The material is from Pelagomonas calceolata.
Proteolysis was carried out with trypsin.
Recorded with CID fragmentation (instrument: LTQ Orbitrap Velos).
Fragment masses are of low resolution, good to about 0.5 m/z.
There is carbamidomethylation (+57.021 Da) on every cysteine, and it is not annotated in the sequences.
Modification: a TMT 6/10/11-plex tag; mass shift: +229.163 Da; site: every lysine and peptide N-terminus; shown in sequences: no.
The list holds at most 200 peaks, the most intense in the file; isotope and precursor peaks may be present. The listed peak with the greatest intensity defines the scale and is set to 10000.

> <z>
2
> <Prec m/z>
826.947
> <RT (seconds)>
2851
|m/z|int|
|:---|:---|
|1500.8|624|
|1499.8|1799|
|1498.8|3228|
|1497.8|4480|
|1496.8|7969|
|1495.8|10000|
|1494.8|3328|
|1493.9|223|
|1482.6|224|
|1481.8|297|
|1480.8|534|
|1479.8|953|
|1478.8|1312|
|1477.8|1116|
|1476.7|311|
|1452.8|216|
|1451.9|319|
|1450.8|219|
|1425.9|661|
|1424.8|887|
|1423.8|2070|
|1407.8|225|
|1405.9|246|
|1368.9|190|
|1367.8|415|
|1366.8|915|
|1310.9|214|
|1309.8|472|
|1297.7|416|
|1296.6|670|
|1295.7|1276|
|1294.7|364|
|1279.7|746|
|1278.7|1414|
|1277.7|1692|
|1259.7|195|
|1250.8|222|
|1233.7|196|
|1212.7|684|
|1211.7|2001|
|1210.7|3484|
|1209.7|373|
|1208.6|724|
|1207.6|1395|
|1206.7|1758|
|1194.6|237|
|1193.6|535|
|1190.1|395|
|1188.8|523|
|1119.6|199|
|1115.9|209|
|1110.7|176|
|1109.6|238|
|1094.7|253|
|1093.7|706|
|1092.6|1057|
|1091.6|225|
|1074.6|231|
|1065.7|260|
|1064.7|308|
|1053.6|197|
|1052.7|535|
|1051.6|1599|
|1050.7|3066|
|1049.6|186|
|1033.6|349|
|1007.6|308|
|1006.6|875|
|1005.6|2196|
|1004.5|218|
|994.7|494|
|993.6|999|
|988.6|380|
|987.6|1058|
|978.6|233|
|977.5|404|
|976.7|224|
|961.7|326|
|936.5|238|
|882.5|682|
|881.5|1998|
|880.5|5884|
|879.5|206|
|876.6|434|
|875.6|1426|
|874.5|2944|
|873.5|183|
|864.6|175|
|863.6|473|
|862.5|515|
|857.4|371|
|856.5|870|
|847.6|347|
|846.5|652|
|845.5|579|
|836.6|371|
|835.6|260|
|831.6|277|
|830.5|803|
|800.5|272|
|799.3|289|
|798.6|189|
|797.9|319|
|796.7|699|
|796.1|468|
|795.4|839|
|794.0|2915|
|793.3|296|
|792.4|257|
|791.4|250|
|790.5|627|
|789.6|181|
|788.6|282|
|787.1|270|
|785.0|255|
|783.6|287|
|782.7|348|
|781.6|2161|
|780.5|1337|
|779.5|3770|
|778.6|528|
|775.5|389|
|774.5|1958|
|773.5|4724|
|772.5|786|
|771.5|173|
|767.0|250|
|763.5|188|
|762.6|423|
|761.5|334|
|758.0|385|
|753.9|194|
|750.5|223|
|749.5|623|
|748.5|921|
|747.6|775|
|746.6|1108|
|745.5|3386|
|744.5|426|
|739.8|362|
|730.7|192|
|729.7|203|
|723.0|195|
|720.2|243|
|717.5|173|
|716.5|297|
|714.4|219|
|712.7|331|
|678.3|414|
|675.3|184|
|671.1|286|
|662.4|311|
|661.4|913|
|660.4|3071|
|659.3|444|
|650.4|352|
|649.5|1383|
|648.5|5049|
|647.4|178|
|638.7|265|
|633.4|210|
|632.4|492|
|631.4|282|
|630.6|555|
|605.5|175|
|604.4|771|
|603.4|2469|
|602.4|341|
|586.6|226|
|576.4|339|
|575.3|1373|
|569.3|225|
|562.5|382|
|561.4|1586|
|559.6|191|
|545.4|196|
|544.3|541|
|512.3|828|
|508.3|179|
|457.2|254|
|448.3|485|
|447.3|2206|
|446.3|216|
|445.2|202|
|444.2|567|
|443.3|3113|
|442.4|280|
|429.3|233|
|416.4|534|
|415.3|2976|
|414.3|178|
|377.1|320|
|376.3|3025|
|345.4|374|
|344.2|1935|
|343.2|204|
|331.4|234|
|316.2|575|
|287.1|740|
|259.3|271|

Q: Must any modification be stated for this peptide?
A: Negative.

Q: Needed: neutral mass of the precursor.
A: From (m/z − 1.00728) × 2 we get 1651.879 Da.

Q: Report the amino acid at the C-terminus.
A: Lysine (K)

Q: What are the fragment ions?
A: a(1) = 259.3, b(2) = 344.2, y(1) = 376.3, y(1) 13C = 377.1, a(3) = 415.3, b(3) = 443.3, b(3) 13C = 444.2, y(2) = 447.3, y(2) 13C = 448.3, y(3) = 561.4, y(3) 13C = 562.5, a(4) = 575.3, b(4) = 603.4, b(4) 13C = 604.4, a(5) = 632.4, y(4) = 648.5, y(4) 13C = 649.5, b(5) = 660.4, b(5) 13C = 661.4, y(5)-H2O = 761.5, b(6) = 773.5, b(6) 13C = 774.5, y(5) = 779.5, y(5) 13C = 780.5, b(7)-H2O = 856.5, b(7)-H2O 13C = 857.4, y(6)-H2O = 862.5, b(7) = 874.5, b(7) 13C = 875.6, y(6) = 880.5, y(6) 13C = 881.5, b(8)-H2O = 987.6, b(8)-H2O 13C = 988.6, y(7) = 993.6, y(7) 13C = 994.7, b(8) = 1005.6, b(8) 13C = 1006.6, y(8)-NH3 = 1033.6, y(8) = 1050.7, y(8) 13C = 1051.6, b(9)-H2O = 1074.6, b(9) = 1092.6, b(9) 13C = 1093.7, y(9)-NH3 = 1193.6, y(9)-NH3 13C = 1194.6, b(10) = 1206.7, b(10) 13C = 1207.6, y(9) = 1210.7, y(9) 13C = 1211.7, b(11)-H2O = 1259.7, b(11) = 1277.7, b(11) 13C = 1278.7, y(10) = 1309.8, y(10) 13C = 1310.9, y(11) = 1366.8, y(11) 13C = 1367.8

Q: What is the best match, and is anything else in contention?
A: GGVCGLTMSNAK [99%]

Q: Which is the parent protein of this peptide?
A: 3-oxoacyl-[acyl-carrier-protein] reductase (PECAL_4P16730, A0A8J2WZY6), residues 192 to 203.

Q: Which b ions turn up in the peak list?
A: b2, b3, b4, b5, b6, b7, b8, b9, b10 and b11.

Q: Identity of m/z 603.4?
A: The peak at m/z 603.4 comes from b(4), that is, the first 4 residues (GGVC), charge 1+.

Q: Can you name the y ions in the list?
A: y1, y2, y3, y4, y5, y6, y7, y8, y9, y10 and y11.